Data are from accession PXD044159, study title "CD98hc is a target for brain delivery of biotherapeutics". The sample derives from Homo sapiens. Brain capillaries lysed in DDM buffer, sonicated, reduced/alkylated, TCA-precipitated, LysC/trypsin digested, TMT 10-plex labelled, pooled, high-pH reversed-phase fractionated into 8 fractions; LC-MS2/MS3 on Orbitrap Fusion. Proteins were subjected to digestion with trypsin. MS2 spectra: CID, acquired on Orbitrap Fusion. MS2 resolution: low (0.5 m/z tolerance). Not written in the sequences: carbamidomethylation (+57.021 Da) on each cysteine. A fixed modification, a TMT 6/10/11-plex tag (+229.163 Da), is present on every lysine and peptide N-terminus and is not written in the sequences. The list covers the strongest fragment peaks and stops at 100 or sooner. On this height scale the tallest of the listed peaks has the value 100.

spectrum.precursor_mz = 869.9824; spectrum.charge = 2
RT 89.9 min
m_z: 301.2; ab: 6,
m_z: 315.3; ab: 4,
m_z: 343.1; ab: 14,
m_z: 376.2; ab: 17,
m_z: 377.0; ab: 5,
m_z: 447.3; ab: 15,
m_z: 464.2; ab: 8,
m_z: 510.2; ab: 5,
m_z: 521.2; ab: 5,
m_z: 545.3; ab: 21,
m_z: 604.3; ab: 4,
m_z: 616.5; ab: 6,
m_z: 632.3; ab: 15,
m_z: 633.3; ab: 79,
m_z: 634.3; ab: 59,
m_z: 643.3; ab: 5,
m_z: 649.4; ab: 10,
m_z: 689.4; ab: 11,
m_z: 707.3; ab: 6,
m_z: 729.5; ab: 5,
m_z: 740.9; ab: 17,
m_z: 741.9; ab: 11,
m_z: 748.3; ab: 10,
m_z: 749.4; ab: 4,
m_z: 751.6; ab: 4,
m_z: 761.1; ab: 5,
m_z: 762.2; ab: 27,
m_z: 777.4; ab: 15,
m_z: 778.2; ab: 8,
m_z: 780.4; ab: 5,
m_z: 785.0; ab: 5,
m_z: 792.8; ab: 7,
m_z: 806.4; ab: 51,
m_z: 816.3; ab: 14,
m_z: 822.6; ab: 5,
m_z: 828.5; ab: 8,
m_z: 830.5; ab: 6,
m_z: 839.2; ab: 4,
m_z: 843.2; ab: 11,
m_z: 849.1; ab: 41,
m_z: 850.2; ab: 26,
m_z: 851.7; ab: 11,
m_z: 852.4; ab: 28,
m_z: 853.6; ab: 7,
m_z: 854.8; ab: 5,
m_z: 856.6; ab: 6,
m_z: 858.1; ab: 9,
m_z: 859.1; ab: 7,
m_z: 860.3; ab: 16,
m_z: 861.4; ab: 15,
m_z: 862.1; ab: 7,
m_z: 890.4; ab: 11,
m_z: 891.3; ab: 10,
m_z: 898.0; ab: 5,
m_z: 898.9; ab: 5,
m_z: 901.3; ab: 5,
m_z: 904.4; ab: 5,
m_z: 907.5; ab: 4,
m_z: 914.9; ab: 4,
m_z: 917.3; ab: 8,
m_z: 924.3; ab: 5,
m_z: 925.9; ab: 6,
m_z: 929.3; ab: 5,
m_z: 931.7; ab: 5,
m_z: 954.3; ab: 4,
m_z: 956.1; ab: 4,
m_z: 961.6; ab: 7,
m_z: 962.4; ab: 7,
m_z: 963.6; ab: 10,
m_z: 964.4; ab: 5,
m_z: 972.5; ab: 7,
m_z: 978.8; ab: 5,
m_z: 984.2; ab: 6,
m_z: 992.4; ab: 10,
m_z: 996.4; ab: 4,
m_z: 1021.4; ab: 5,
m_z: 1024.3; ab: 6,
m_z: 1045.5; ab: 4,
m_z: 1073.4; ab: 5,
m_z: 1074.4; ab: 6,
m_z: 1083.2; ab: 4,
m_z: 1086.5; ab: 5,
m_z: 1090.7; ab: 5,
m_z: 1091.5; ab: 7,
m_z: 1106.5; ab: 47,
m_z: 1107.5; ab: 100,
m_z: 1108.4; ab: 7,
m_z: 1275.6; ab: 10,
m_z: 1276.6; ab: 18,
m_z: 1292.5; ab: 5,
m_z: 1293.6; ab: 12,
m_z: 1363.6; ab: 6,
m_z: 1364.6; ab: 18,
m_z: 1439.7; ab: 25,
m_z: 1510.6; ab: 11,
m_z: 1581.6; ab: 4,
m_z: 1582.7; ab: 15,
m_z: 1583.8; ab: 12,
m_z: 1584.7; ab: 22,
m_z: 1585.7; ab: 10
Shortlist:
- AYGQQLTDWAK (prob. 0.99)
Mods: only the fixed ones; Calculated mass: 1737.9456 Da; Precursor mass error: +2.7 ppm; Bond coverage: 10 of 10; Observed mass: 1737.950 Da
Fragment matches: 301.2 b1 | 376.2 y1 | 377.0 y1 M+1 | 447.3 y2 | 464.2 b2 | 521.2 b3 | 632.3 b4-NH3 | 633.3 y3 | 649.4 b4 | 748.3 y4 | 777.4 b5 | 778.2 b5 M+1 | 890.4 b6 | 962.4 y6 | 1073.4 y7-NH3 | 1090.7 y7 | 1106.5 b8 | 1275.6 y9 or b9-NH3 | 1292.5 b9 | 1363.6 b10